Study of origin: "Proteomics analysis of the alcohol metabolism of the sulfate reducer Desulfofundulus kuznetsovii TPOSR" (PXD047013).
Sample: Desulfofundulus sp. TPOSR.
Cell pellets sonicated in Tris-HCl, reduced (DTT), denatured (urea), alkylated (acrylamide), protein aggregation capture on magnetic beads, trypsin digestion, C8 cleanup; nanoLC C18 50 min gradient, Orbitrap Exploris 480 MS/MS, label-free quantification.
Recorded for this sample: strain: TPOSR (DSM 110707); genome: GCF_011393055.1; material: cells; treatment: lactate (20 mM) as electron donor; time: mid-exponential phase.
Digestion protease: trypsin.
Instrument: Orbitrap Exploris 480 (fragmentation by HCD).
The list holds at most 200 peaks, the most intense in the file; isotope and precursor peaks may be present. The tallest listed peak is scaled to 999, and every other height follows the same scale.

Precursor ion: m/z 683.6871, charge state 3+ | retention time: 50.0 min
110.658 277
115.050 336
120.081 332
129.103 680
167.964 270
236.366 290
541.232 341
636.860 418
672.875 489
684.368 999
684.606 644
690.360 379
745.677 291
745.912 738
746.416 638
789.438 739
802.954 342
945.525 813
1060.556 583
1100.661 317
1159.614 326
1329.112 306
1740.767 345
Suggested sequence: GGDDTLFALVDGVVSFH[+15.9949]RK (prob. 35%)
Annotated peaks: 690.360 y5, 789.438 y6, 945.525 y8, 1060.556 y9, 1159.614 y10, 636.860 y11++, 745.912 y13++, 115.050 b2, 129.103 y1-H2O, 541.232 b6-H2O, 120.081 imm F, 746.416 y13++ isotope